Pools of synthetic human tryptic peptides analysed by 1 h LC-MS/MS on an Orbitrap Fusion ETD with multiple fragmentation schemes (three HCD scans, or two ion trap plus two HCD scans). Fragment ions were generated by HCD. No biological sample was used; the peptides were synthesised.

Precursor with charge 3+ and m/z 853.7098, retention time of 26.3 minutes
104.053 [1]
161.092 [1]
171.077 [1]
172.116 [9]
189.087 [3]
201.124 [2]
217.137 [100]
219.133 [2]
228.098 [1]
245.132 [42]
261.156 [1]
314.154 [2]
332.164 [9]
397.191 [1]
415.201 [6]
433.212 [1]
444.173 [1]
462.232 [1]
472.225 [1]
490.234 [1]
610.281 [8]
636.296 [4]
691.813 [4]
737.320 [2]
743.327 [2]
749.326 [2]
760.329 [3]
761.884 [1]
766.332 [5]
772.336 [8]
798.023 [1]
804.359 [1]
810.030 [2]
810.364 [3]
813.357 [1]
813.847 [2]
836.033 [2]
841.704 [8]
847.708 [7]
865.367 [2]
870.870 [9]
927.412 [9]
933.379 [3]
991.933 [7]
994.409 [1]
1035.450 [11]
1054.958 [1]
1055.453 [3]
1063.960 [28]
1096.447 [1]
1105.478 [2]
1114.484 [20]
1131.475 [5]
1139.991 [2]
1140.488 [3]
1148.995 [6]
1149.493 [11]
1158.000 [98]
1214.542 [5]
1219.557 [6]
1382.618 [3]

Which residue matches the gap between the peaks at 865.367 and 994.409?
The gap is 129.042, which matches glutamate (E), residue mass 129.043.

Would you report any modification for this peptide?
No.

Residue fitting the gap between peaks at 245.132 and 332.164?
The gap equals 87.032 and corresponds to serine (S), which has a residue mass of 87.032.

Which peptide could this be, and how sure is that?
1) MISTGSELNEDYPKENDSSSNNK, 0.99

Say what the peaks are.
217.14 a2, 1158.00 y21^2, 245.13 b2, 1063.96 y19^2, 1114.48 y20^2, 1035.45 y18^2, 1149.49 y21-NH3^2, 927.41 y16^2, 332.16 b3, 870.87 y15^2, 610.28 y11^2, 772.34 y21^3, 991.93 y17^2, 847.71 parent-H2O^3, 1149.00 y21-H2O^2, 415.20 b4-H2O, 1219.56 y11, 1214.54 y22^2, 691.81 y12^2, 636.30 y6, 1055.45 y19-NH3^2, 189.09 int ST, 810.36 y22^3 iso1, 1382.62 y12, 813.85 y14^2, 749.33 y13^2, 865.37 y8, 1105.48 y10-NH3, 743.33 y20^3, 201.12 int IS, 314.15 b3-H2O, 810.03 y22^3, 1054.96 y19-H2O^2, 462.23 y4, 161.09 int ST-CO, 994.41 y9, 433.21 b4, 171.08 int ST-H2O, 490.23 b5, 261.16 y2, 472.23 b5-H2O, 104.05 immonium M